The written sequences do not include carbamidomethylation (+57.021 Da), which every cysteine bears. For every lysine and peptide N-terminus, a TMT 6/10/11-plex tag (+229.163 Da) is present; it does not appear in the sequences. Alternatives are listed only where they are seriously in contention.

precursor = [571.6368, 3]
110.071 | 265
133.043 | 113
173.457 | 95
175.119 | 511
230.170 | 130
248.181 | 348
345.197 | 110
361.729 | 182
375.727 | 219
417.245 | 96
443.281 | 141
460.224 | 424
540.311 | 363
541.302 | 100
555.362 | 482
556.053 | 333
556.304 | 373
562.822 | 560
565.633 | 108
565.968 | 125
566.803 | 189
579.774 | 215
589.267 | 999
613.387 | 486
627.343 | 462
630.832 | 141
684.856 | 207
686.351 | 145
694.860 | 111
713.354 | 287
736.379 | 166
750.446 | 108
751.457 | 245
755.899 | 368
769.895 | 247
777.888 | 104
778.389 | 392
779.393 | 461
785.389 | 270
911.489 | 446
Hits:
1. DDEPVCGRPLGIR (prob. 99%)
Mods: only the fixed ones
Monoisotopic mass: 1711.8878 Da
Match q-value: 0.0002
Taxon: Homo sapiens
Measured neutral mass: 1711.889 Da
Residues whose order the peaks leave open: P4-V5, C6-R8, P9-G11
Matched peaks:
133.04  imm C(cam)
175.12  y1
230.17  intact tag
345.20  b1
460.22  b2
555.36  y5
562.82  y10++
565.63  p-H2O+++
565.97  p-H2O+++ 13C
579.77  b8++
589.27  b3
627.34  y11++
713.35  b11++
751.46  y7-NH3
769.90  b12++
785.39  b5
911.49  y8-NH3

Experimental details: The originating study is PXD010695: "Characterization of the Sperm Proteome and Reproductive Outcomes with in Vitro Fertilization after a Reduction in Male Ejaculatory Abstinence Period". Material from Homo sapiens was analysed. Recorded for this sample: material: sperm from semen; clinical group: normal. Proteins were proteolysed with trypsin. Mass spectrometer: Orbitrap Fusion. Fragmentation method: HCD.